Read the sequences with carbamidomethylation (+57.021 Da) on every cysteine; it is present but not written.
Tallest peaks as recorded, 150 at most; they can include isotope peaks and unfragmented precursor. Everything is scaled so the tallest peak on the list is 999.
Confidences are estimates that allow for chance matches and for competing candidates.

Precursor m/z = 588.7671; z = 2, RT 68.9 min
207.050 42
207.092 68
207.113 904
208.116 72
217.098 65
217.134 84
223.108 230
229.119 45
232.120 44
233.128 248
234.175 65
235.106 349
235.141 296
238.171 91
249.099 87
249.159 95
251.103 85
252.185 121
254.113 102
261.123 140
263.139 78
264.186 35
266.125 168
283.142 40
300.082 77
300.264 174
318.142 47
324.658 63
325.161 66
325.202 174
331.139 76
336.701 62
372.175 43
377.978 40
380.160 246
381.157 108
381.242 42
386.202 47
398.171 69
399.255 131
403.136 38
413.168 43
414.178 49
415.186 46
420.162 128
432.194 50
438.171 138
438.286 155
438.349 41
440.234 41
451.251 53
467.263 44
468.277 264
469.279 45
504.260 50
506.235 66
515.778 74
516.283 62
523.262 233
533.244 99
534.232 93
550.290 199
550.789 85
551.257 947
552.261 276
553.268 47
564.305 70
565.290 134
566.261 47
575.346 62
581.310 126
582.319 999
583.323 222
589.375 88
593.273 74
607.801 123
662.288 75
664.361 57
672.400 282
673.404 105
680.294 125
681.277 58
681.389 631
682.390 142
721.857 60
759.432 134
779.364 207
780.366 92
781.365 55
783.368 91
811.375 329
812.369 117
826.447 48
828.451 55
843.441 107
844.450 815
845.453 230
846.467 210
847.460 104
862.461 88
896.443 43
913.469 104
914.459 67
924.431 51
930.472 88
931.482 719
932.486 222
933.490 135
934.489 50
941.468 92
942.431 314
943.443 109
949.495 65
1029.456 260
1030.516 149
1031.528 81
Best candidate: FSYVNS[Phospho]FTK[Label:2H(4)]
Confidence: 90%
Alternatives: FSYVNSFT[Phospho]K[Label:2H(4)] [5%]
The fragments leave the site open.
Formula: C52H70[2H]4N11O18P
Share of listed intensity explained: 49%
Bonds covered: 7 of 8
Source protein: Centrosomal protein of 128 kDa (CEP128, Q6ZU80)
Protein positions: 1056-1064
Organism: Homo sapiens
Neutral mass: 1175.520 Da
Peak assignments under the best match: 207.113 [a2+]; 208.116 [a2+ iso1]; 217.098 [b2-H2O+]; 223.108 [SY-CO internal]; 234.175 [y2-H2O+]; 235.106 [b2+]; 251.103 [SY internal]; 252.185 [y2+]; 263.139 [YV internal]; 380.160 [b3-H2O+]; 381.242 [y3-H2O+]; 398.171 [b3+]; 399.255 [y3+]; 468.277 [y4-H3PO4+]; 469.279 [y4-H3PO4+ iso1]; 506.235 [y8-H2O++]; 566.261 [y4+]; 582.319 [y5-H3PO4+]; 583.323 [y5-H3PO4+ iso1]; 593.273 [b5-H2O+]; 662.288 [y5-H2O+]; 680.294 [y5+]; 681.389 [y6-H3PO4+]; 682.390 [y6-H3PO4+ iso1]; 779.364 [y6+]; 780.366 [y6+ iso1]; 781.365 [y6+ iso2]; 844.450 [y7-H3PO4+]; 845.453 [y7-H3PO4+ iso1]; 924.431 [y7-H2O+]; 931.482 [y8-H3PO4+]; 932.486 [y8-H3PO4+ iso1]; 933.490 [y8-H3PO4+ iso2]; 934.489 [y8-H3PO4+ iso3]; 942.431 [y7+]; 1029.456 [y8+]

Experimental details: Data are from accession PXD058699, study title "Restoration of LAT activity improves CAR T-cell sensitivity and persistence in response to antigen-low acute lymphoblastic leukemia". Taxonomy: Homo sapiens. Sample details: strain: Jurkat (CD22BBz CAR clone) co-incubated with NALM6; material: cells; time: 15 min co-incubation; extract: phosphopeptides (TiO2 and Fe-NTA enrichment); fraction: high pH fraction 5. The proteins were cleaved with trypsin. Instrument = Q Exactive HF-X; fragmentation = HCD.